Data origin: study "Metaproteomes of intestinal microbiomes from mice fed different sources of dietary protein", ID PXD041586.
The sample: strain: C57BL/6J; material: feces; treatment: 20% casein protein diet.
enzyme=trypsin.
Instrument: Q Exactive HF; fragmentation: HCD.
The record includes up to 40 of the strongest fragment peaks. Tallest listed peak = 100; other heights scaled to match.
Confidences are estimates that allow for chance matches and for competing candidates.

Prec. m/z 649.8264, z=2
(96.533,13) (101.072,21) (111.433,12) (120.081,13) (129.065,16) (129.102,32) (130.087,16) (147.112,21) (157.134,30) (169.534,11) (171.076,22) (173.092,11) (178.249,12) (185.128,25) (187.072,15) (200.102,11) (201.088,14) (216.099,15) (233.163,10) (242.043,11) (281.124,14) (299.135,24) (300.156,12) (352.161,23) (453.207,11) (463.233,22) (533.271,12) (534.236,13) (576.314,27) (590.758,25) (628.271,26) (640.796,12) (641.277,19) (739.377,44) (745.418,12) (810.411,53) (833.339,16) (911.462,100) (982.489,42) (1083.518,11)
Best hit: SAGTATAYLC(cam)GVK
Match probability: 0.99
Elemental formula: C55H91N15O19S
Precursor mass error: +3.5 ppm
Intensity explained: 54%
Bonds covered: 8 of 12
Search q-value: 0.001
Neutral mass: 1297.638 Da
Cleavage: one end was not made by the enzyme
Interpreted peaks: 101.072 AG-CO internal, 129.065 AG internal, 129.102 y(1)-H2O, 130.087 y(1)-NH3, 147.112 y(1), 173.092 TA internal, 216.099 b(3), 299.135 b(4)-H2O, 463.233 y(4), 533.271 y(10)-H2O²⁺, 576.314 y(5), 739.377 y(6), 810.411 y(7), 911.462 y(8), 982.489 y(9)